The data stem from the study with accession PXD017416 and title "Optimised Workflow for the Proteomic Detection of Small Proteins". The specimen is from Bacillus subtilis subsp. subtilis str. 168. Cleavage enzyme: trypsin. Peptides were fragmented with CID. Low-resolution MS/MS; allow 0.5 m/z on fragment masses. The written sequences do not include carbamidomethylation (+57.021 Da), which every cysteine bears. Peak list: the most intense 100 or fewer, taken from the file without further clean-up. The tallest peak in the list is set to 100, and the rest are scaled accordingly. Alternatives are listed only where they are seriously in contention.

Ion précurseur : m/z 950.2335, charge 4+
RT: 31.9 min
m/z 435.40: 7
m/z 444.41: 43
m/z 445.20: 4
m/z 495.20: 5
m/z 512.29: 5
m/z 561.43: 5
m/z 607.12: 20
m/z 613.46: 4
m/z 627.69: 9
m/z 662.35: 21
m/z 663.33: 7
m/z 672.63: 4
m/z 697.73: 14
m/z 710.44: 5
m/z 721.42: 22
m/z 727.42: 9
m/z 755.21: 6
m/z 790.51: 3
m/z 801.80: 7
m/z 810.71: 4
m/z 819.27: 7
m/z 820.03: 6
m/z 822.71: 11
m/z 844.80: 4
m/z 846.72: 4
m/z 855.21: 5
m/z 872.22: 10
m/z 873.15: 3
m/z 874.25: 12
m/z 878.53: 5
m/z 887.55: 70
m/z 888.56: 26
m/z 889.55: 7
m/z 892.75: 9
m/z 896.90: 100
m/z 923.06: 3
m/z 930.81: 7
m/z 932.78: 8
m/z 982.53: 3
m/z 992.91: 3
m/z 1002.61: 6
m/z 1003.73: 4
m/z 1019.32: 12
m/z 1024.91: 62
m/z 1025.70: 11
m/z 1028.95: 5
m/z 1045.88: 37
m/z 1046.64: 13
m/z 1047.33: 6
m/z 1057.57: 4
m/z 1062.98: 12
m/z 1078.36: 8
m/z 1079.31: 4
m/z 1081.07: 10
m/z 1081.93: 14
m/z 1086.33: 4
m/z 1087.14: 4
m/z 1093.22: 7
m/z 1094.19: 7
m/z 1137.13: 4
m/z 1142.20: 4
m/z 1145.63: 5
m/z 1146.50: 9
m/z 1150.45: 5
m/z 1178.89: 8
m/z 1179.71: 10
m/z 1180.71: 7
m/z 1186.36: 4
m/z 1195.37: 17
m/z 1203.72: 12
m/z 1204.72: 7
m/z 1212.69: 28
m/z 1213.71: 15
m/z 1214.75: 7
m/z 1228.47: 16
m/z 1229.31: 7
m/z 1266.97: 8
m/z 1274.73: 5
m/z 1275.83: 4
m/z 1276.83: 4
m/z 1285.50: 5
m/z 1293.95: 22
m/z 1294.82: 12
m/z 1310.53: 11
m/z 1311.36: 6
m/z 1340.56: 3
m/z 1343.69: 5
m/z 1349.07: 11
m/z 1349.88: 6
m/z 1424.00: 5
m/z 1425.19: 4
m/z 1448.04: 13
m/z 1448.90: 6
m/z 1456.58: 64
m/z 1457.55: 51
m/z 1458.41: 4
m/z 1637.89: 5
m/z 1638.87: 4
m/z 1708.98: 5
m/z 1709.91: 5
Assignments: 444.41 [y8(2+)] | 561.43 [y5] | 607.12 [y11(2+)] | 613.46 [b6] | 662.35 [y6] | 663.33 [y6 iso1] | 697.73 [y19(3+)] | 710.44 [b7-17] | 721.42 [y20(3+)] | 727.42 [b7] | 790.51 [y7] | 822.71 [y15(2+)] | 872.22 [y16(2+)] | 874.25 [y24(3+)] | 887.55 [y8] | 888.56 [y8 iso1] | 1002.61 [y9] | 1003.73 [y9 iso1] | 1024.91 [y29(3+)] | 1045.88 [y19(2+)] | 1062.98 [y30(3+)] | 1081.07 [y20(2+)] | 1145.63 [y21(2+)] | 1179.71 [b12] | 1180.71 [b12 iso1] | 1212.69 [y11] | 1213.71 [y11 iso1] | 1228.47 [b24(2+)] | 1293.95 [b25(2+)] | 1310.53 [y24(2+)] | 1343.69 [y12] | 1424.00 [y27(2+)] | 1456.58 [b28(2+)] | 1637.89 [b16] | 1638.87 [b16 iso1] | 1708.98 [b17] | 1709.91 [b17 iso1]
Top hit: SKPTQANPQGGISNQEAPIHVSNVMPLDPKTGEVTR (very high, 99%)
Modifications: none
Mass error: -3.1 ppm
Share of listed intensity explained: 53%
Bonds covered: 16 of 35
Protein: Large ribosomal subunit protein uL24 (rplX, P0CI78)
Protein positions: 45-80
Protein's organism: Bacillus subtilis
Precursor neutral mass: 3796.905 Da
Termini: one end was not made by the enzyme
Stretches of unproven order: S1-A6, P8-Q9, G10-I12, S13-Q15, P18-H20, S22-V24, P26-L27, G32-R36